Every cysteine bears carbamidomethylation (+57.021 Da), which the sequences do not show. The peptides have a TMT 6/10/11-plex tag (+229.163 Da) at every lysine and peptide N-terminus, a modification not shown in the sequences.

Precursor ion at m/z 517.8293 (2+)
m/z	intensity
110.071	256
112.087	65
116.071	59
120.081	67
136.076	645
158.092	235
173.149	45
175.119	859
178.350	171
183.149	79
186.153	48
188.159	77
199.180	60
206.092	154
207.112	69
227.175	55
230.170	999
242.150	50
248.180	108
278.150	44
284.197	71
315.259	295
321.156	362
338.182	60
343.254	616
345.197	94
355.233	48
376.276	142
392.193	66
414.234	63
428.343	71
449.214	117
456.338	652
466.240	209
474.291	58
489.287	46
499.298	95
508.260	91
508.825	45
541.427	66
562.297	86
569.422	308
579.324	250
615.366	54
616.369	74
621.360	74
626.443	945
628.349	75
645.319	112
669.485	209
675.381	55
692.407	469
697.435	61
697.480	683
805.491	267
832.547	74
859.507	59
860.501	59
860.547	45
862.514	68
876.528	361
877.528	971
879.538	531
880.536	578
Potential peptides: {"LLIGAYR": "fair, 65%", "ILLGAYR": "speculative, 35%"}
I/L variants: identical fragment masses.
Precursor neutral mass: 1033.644 Da
Ions assigned for the leading candidate:
230.170,intact tag
626.443,b4
175.119,y1
697.480,b5
456.338,b2
136.076,imm(Y)
343.254,b1
692.407,y6
321.156,y2-NH3
569.422,b3
315.259,a1
579.324,y5
158.092,y1-NH3
466.240,y4
669.485,a5
449.214,y4-NH3
562.297,y5-NH3
832.547,a6
284.197,int LIG
428.343,a2
541.427,a3
392.193,y3-NH3
112.087,imm(R-NH3)
338.182,y2
199.180,int LI-CO
227.175,int LI
675.381,y6-NH3
242.150,int IGA
355.233,int LIGA
508.825,p-H2O^2
860.547,b6

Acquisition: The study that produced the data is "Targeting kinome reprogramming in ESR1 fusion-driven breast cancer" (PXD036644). The study covers Homo sapiens and Mus musculus. Proteolysis: trypsin. Instrument = LTQ Orbitrap; fragmentation = HCD.